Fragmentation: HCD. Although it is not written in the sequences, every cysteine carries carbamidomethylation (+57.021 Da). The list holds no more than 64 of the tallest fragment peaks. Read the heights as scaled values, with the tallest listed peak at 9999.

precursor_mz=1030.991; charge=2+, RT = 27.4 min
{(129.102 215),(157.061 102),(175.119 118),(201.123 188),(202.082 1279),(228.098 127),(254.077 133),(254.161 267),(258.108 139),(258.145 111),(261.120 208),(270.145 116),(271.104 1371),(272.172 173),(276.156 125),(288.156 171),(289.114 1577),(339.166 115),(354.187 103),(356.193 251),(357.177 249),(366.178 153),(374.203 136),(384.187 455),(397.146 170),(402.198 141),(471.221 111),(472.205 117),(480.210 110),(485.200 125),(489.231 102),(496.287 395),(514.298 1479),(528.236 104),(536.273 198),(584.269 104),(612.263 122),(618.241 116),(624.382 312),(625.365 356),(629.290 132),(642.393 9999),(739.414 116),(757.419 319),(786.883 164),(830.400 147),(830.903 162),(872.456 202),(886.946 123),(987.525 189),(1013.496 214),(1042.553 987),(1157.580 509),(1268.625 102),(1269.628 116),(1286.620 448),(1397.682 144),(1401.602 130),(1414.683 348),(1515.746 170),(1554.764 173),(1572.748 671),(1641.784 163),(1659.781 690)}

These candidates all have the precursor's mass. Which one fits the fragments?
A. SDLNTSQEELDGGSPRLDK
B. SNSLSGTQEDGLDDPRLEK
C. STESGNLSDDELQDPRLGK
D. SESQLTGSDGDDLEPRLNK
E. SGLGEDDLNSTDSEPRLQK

The answer is B. Counting the matched b and y ions gives 0 for A, 16 for B, 0 for C, 0 for D and 1 for E.

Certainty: very strong
Fragment annotation:
mz,ion
129.102,y1-H2O
201.123,internal SL
202.082,b2
254.161,internal PR
258.108,internal QE
258.145,y2-H2O
261.120,a3
270.145,internal SLS-H2O
271.104,b3-H2O
276.156,y2
288.156,internal SLS
289.114,b3
374.203,a4
384.187,b4-H2O
402.198,b4
471.221,b5-H2O
472.205,b5-NH3
489.231,b5
496.287,internal PRLE
624.382,y5-H2O
625.365,y5-NH3
629.290,b7-H2O
642.393,y5
739.414,y6-H2O
757.419,y6
786.883,y14++
830.400,y15++
830.903,y15++ iso1
872.456,y7
1042.553,y9
1157.580,y10
1286.620,y11
1414.683,y12
1572.748,y14
1641.784,y15-H2O
1659.781,y15